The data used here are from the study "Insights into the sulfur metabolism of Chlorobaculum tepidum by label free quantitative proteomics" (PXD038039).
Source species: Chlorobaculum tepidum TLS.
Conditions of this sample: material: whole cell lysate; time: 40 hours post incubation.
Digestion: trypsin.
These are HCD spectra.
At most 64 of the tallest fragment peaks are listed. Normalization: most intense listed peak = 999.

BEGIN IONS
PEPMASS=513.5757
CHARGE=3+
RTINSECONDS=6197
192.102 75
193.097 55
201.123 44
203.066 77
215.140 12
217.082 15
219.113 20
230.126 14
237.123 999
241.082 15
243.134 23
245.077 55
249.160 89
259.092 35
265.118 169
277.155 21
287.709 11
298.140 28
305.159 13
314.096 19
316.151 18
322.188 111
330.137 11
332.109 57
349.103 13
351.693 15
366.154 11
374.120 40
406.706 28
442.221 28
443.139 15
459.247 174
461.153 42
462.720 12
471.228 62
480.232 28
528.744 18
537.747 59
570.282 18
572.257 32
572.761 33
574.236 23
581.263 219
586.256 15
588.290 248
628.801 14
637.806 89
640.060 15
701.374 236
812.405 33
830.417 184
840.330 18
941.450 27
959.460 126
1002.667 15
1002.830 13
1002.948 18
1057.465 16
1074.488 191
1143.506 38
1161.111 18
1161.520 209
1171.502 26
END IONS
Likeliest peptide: TYLSDEELEHFR, probability 99%
Molecular formula: C68H99N17O24
Precursor error: +0.2 ppm
Bonds covered: 9 of 11
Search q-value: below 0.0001
Species: Chlorobaculum tepidum
Observed mass: 1537.705 Da
Matched peaks: 322.188: y2, 459.247: y3, 230.126: y3^2, 588.290: y4, 701.374: y5, 830.417: y6, 959.460: y7, 480.232: y7^2, 1074.488: y8, 537.747: y8^2, 1161.520: y9, 581.263: y9^2, 637.806: y10^2, 265.118: b2, 305.159: y2-NH3, 442.221: y3-NH3, 570.282: y4-H2O, 812.405: y6-H2O, 406.706: y6-H2O^2, 941.450: y7-H2O, 471.228: y7-H2O^2, 1057.465: y8-NH3, 528.744: y8-H2O^2, 1143.506: y9-H2O, 572.257: y9-H2O^2, 628.801: y10-H2O^2, 237.123: a2, 201.123: internal LS, 203.066: internal SD, 215.140: internal EL-CO, 217.082: internal DE-CO, 241.082: internal EE-H2O, 243.134: internal EL, 245.077: internal DE, 249.160: internal YL-CO, 259.092: internal EE, 277.155: internal YL, 298.140: internal LSD-H2O, 314.096: internal SDE-H2O, 316.151: internal LSD, 332.109: internal SDE, 374.120: internal DEE, 461.153: internal SDEE, 572.761: y9-H2O^2 isotope